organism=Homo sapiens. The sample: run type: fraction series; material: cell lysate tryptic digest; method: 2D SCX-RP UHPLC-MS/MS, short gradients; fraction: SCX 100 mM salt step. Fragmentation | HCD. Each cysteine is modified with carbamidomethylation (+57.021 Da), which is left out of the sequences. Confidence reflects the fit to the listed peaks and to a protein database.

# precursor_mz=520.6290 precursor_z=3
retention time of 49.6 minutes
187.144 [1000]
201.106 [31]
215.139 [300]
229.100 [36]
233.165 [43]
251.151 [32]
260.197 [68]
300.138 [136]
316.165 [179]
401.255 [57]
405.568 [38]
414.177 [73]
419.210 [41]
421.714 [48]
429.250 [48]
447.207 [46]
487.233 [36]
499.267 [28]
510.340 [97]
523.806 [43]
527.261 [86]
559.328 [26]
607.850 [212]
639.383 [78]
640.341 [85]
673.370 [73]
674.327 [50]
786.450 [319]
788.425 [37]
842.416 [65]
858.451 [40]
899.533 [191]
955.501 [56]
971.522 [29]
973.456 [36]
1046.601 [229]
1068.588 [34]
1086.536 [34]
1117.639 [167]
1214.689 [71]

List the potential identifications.
TIMPAFIFEHIIK
Conf.: 0.99

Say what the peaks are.
187.144  y3^2
201.106  int. MP-CO
215.139  b2
229.100  int. MP
251.151  int. HI
260.197  y2
300.138  int. MPA
316.165  int. PAF
405.568  y10^3
414.177  int. FEH
429.250  int. PAFI
447.207  int. MPAF
510.340  y4
523.806  y8^2
527.261  int. IFEH
559.328  y9^2
607.850  y10^2
639.383  y5
673.370  y11^2
786.450  y6
899.533  y7
1046.601  y8
1117.639  y9
1214.689  y10